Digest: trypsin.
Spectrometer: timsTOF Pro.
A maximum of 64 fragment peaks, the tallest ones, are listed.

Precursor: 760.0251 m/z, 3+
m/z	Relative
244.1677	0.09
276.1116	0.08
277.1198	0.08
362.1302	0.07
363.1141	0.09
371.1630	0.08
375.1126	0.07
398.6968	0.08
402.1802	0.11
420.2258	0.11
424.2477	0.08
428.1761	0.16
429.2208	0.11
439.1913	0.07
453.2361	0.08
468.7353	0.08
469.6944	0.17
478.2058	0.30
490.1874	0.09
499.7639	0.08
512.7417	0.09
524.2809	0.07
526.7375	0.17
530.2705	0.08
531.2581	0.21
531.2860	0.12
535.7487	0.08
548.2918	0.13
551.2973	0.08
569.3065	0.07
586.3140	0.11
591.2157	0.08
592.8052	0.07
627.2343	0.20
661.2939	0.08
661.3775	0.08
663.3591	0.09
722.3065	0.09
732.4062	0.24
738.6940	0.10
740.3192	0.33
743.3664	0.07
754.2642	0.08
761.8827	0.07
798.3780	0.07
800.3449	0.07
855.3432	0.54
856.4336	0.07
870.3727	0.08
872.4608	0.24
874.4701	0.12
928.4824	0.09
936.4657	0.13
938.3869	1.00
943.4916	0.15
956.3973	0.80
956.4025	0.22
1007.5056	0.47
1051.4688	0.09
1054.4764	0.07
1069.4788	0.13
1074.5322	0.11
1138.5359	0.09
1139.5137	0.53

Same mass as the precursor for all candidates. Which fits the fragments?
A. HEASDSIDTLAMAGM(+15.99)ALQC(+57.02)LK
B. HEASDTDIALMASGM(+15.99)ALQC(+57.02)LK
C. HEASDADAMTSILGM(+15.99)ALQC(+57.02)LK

A; HEASDSIDTLAMAGM(+15.99)ALQC(+57.02)LK. A count of matched b and y ions gives 14 for A, 7 for B and 6 for C.

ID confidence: near certain
Assigned peaks: 420.23 = y3; 548.29 = y4; 661.38 = y5; 732.41 = y6; 936.47 = y8; 468.74 = y8++; 1007.51 = y9; 1138.54 = y10; 627.23 = b6; 740.32 = b7; 855.34 = b8; 428.18 = b8++; 956.40 = b9; 1069.48 = b10; 531.26 = y4-NH3; 872.46 = y8-CH4SO; 722.31 = b7-H2O; 938.39 = b9-H2O; 469.69 = b9-H2O++; 1051.47 = b10-H2O; 800.34 = b16-H2O++; 402.18 = int(LQC(+57.02))